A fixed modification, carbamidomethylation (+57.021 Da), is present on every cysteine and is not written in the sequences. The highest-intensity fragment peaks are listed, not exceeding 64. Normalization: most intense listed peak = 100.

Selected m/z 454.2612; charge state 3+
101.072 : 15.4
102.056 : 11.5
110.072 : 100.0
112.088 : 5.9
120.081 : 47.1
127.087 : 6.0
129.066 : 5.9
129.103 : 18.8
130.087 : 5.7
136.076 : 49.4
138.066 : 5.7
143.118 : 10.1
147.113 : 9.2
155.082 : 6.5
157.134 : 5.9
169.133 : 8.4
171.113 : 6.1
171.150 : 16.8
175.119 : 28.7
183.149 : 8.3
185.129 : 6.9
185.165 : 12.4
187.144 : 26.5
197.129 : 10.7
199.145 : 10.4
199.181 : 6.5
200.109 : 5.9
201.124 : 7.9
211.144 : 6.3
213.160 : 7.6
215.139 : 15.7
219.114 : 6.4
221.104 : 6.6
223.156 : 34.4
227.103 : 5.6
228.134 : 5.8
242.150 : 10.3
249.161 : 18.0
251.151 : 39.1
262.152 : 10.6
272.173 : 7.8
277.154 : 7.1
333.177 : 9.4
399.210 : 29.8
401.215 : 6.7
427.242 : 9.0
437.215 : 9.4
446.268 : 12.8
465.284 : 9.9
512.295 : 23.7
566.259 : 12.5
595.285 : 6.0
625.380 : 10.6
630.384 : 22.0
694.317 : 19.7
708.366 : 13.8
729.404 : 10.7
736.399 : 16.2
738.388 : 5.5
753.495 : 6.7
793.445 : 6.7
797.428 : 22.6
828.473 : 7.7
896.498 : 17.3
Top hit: HITIVGDILHSR
Match confidence: very high
Modified residues: none
Molecular formula: C60H101N19O17
Calculated mass: 1359.7623 Da
Precursor mass error: -0.4 ppm
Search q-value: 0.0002
From protein: Aspartate carbamoyltransferase (pyrB, A0ABY3ZA94)
Position in protein: 162-173
Organism: Streptomyces rimosus
Precursor neutral mass: 1359.762 Da
Assignments:
imm(H) 110.072
imm(R-NH3) 112.088
y1 175.119
y3++ 200.109
a2 223.156
b2 251.151
y2 262.152
y3 399.210
b4 465.284
y4 512.295
y5 625.380
b7 736.399
y7 797.428
y8 896.498

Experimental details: The sample was obtained from Streptomyces rimosus subsp. rimosus. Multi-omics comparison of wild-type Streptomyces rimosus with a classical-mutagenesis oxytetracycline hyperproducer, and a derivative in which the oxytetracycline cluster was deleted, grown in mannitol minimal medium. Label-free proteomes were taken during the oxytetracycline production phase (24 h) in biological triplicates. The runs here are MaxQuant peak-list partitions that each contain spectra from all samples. Conditions of this sample: material: cells. enzyme=trypsin. Instrument: Q Exactive HF. Fragment m/z values are singly charged equivalents where a charge could be assigned, and as recorded otherwise.